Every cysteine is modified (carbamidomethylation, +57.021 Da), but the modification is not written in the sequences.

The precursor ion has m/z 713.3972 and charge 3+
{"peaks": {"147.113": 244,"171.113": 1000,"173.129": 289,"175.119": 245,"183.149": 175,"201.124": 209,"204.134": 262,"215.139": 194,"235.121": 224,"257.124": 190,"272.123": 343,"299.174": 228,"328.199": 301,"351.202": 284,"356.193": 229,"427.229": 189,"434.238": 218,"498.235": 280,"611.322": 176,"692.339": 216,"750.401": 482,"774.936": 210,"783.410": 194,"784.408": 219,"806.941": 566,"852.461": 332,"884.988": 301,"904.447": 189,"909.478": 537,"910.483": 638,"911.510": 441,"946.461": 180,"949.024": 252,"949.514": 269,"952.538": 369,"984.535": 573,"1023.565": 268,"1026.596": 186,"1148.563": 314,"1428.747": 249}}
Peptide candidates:
#1 AVAGAGVLAGYDKLQLIM(+15.99)FGK (confident, 99%)
Mods: oxidation on M18
Molecular formula: C98H160N24O27S
Explained intensity: 51%
Cleavages seen: 14 of 20
Order not shown by the fragments: A1-V2, G10-L14, Q15-L16
Explained peaks:
ion	m/z
y1	147.11
b2	171.11
y2	204.13
internal AGAG	257.12
b4	299.17
y3	351.20
b6	427.23
y4-CH4SO	434.24
y4	498.24
y5	611.32
y13++	750.40
y14++	806.94
y7	852.46
y16++	884.99
y18++	949.02
y19-CH4SO++	952.54
y19++	984.54
y12	1428.75

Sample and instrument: Digested with trypsin. Instrument of acquisition: Q Exactive HF.